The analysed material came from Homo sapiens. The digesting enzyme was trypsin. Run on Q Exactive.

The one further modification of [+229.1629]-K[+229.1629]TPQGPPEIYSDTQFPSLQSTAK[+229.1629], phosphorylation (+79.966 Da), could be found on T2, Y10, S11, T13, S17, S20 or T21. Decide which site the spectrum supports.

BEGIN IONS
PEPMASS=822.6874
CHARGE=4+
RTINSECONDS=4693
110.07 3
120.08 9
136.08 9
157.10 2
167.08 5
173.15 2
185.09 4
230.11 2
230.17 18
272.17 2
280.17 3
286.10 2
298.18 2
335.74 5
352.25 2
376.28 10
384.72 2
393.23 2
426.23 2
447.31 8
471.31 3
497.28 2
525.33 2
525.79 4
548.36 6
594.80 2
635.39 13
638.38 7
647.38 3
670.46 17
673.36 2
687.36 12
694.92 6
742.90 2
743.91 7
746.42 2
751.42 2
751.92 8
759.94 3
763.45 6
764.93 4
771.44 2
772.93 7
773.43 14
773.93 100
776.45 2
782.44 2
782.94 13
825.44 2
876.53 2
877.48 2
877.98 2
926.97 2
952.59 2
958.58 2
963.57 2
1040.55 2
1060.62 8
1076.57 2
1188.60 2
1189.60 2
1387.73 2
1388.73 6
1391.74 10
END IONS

Putting the modification on T2 matches b5^2 at 525.79, b8^2 at 687.36 and b9^2 at 743.91; putting it on Y10 does not. Putting the modification on T2 matches b5^2 at 525.79, b8^2 at 687.36 and b9^2 at 743.91; putting it on S11 does not. b5^2 at 525.79, b8^2 at 687.36 and b9^2 at 743.91 can be explained by T2 but not by T13. The modification is located at T2, i.e. [+229.1629]-K[+229.1629]T[+79.9663]PQGPPEIYSDTQFPSLQSTAK[+229.1629].

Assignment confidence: 99%
Peak assignments:
120.08,Imm-F
136.08,Imm-Y
230.17,whole tag
280.17,int(PSL-H2O)
298.18,int(PSL)
335.74,b2-H3PO4^2
376.28,y1
384.72,b2^2
426.23,int(PSLQ)
447.31,y2
497.28,b4^2
525.33,b6-H3PO4^2
525.79,b5^2
548.36,y3
635.39,y4
638.38,b8-H3PO4^2
670.46,b2-H3PO4
687.36,b8^2
694.92,b9-H3PO4^2
743.91,b9^2
746.42,y5-NH3
751.42,b2-NH3
763.45,y5
776.45,b10-H3PO4^2
825.44,b10^2
876.53,y6
877.48,b12-H3PO4^2
877.98,b12-H3PO4^2 isotope
952.59,b5-H3PO4
963.57,y7
1060.62,y8